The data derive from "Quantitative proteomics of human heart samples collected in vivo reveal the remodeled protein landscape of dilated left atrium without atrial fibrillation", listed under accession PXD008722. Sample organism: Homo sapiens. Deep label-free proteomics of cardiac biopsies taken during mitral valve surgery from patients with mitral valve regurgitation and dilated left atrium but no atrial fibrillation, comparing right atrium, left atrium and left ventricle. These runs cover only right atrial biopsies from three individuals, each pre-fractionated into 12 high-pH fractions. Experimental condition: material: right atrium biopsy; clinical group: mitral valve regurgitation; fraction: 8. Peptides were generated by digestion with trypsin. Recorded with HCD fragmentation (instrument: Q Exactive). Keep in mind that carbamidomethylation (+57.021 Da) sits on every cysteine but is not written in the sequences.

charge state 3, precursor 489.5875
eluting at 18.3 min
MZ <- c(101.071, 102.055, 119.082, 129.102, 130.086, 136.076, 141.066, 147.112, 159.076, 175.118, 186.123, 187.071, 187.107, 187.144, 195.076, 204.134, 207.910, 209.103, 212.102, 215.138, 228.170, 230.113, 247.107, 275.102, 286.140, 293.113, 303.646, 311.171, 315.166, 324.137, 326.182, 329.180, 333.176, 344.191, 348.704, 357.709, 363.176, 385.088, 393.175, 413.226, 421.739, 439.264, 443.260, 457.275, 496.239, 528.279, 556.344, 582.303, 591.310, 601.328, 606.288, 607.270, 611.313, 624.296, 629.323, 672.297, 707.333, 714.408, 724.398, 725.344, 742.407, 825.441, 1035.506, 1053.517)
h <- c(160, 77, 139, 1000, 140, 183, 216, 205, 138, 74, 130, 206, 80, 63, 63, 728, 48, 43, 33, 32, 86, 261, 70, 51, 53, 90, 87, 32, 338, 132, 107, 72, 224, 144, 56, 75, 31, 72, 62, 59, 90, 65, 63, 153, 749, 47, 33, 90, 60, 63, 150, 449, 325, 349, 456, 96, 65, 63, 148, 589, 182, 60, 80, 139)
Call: ADVKGGTLTQYEGK, confident
Calculated mass: 1465.7413 Da
Error: -0.4 ppm
Bonds covered: 11 of 13
Protein: UTP--glucose-1-phosphate uridylyltransferase (UGP2, Q16851)
Species: Homo sapiens
Order taken from the database: A1-D2
Peaks accounted for: y1 147.112 | y2 204.134 | y3 333.176 | y4 496.239 | y5 624.296 | y6 725.344 | y6^2+ 363.176 | y10 1053.517 | y11^2+ 591.310 | b2 187.071 | b3 286.140 | b6 528.279 | b7 629.323 | b7^2+ 315.166 | b8 742.407 | y1-18 129.102 | y1-17 130.086 | y2-18 186.123 | y2-17 187.107 | y5-18 606.288 | y5-17 607.270 | y5-18^2+ 303.646 | y6-18 707.333 | y10-18 1035.506 | y11-18^2+ 582.303 | b7-18 611.313 | b8-18 724.398 | b9-18 825.441 | b9-18^2+ 413.226 | a2 159.076 | a7 601.328 | a8 714.408 | internal-TL-28 187.144 | internal-TQ-18 212.102 | internal-TL 215.138 | internal-VK 228.170 | internal-TQ 230.113 | internal-YE-18 275.102 | internal-YE 293.113 | internal-GGTL 329.180 | internal-KGGT 344.191 | internal-TQY 393.175 | imm Q 101.071 | imm E 102.055 | imm Y 136.076